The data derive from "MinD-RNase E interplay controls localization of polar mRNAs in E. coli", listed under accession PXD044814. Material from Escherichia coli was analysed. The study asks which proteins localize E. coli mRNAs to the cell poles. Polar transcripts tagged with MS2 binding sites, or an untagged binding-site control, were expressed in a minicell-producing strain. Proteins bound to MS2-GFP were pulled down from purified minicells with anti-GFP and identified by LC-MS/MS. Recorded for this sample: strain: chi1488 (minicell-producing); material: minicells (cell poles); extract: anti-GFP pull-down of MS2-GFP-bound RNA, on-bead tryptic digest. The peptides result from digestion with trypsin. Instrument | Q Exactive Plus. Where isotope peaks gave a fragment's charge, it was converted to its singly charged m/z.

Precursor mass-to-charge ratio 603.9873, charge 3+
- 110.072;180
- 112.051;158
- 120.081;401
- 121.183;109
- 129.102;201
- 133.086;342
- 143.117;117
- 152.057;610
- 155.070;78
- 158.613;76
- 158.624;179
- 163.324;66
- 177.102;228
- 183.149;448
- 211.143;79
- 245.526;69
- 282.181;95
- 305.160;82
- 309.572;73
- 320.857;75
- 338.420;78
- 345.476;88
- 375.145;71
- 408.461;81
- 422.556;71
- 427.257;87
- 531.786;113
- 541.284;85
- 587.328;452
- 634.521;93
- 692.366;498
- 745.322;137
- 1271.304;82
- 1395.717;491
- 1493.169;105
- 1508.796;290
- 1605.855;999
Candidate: GFPLAYVGDVVGTGSSRK
Conf.: 90%
Chemical formula: C81H128N22O25; Calculated monoisotopic mass: 1808.9421 Da; Error: -1.1 ppm; Intensity explained: 50%; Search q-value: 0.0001; Protein: Aconitate hydratase B (acnB, P36683); Residues: 230-247; Taxon: Escherichia coli; Neutral mass: 1808.940 Da; Order taken from the database: G1-F2, A5-V11, G12-K18
Assigned peaks: 120.081: F immonium, 129.102: y1-H2O, 177.102: a2, 183.149: internal PL-CO, 211.143: internal PL, 282.181: internal PLA, 692.366: y7, 1395.717: y14, 1508.796: y15, 1605.855: y16